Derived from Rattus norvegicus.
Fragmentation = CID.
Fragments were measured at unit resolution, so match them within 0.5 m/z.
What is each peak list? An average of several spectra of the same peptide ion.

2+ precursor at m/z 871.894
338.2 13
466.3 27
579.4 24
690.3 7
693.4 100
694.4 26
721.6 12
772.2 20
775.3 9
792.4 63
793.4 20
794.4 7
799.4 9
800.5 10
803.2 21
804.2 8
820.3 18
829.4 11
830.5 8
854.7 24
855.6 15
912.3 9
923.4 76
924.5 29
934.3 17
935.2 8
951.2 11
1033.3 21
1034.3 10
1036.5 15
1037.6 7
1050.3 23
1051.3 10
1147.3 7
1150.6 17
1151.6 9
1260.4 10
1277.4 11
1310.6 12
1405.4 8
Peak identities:
| m/z | ion |
|---|---|
| 338.2 | y2 |
| 466.3 | y3 |
| 579.4 | y4 |
| 693.4 | y5 |
| 792.4 | y6 |
| 923.4 | y7 |
| 1036.5 | y8 |
| 1150.6 | y9 |
| 1310.6 | y10 |
| 721.6 | y11 2+ |
| 820.3 | b6 |
| 951.2 | b7 |
| 1050.3 | b8 |
| 1277.4 | b10 |
| 775.3 | y6-NH3 |
| 690.3 | b5-NH3 |
| 803.2 | b6-NH3 |
| 934.3 | b7-NH3 |
| 1033.3 | b8-NH3 |
| 1147.3 | b9-NH3 |
| 1260.4 | b10-NH3 |
| 694.4 | y5 isotope |
| 793.4 | y6 isotope |
| 804.2 | b6-NH3 isotope |
| 924.5 | y7 isotope |
| 935.2 | b7-NH3 isotope |
| 1034.3 | b8-NH3 isotope |
| 1037.6 | y8 isotope |
| 1051.3 | b8 isotope |
| 1151.6 | y9 isotope |
Rank 1: WDMC[+57.0215]NLMVNLQYR
Chance of being right: 99%
Monoisotopic mass: 1741.7739 Da | Intensity explained: 84% | Bonds covered: 10 of 12 | Order not fixed by the main ion series: W1-D2, Y12-R13